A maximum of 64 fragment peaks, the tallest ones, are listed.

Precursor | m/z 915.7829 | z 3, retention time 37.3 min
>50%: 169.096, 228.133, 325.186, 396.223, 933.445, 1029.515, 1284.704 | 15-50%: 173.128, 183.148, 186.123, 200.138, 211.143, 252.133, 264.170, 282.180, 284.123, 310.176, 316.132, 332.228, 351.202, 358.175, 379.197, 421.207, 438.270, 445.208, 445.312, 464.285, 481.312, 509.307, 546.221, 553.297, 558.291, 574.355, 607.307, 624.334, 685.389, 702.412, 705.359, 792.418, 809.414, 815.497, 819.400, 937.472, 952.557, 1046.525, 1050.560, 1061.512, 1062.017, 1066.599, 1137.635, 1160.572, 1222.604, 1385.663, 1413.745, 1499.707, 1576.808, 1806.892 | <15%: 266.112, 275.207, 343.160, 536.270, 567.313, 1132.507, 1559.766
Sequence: APLNLDPAM(ox)TEYEFANHIQELGKK
Probability: 99%
Runners-up: none in contention
Molecular formula: C122H189N31O39S
Calculated mass: 2744.3480 Da
Precursor mass error: -7.7 ppm
Cleavages seen: 19 of 23
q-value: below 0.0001
From protein: Glycine dehydrogenase (decarboxylating) (gcvP, A5FMT0)
Location: 46-69
Neutral mass: 2744.327 Da
Order not shown by the fragments: A1-P2, P7-A8, T10-E11
Annotated peaks:
275.207,y2
332.228,y3
445.312,y4
574.355,y5
702.412,y6
815.497,y7
952.557,y8
1066.599,y9
1137.635,y10
1284.704,y11
1413.745,y12
1576.808,y13
1806.892,y15
1061.512,y18(2+)
169.096,b2
282.180,b3
396.223,b4
509.307,b5
624.334,b6
792.418,b8
685.389,y6-NH3
1029.515,y18-CH4SO(2+)
264.170,b3-H2O
379.197,b4-NH3
607.307,b6-NH3
481.312,a5
183.148,int(PL-CO)
186.123,int(GK)
200.138,int(LN-CO)
211.143,int(PL)
228.133,int(LN)
284.123,int(DPA)
316.132,int(PAM(ox))
325.186,int(PLN)
343.160,int(NLD)
438.270,int(PLNL)
546.221,int(PAM(ox)TE)
553.297,int(PLNLD)
1062.017,y18(2+) isotope

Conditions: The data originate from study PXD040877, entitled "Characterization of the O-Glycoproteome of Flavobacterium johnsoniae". Species sampled: Flavobacterium johnsoniae UW101. Proteins were subjected to digestion with trypsin. Acquisition was done on Orbitrap Fusion Lumos.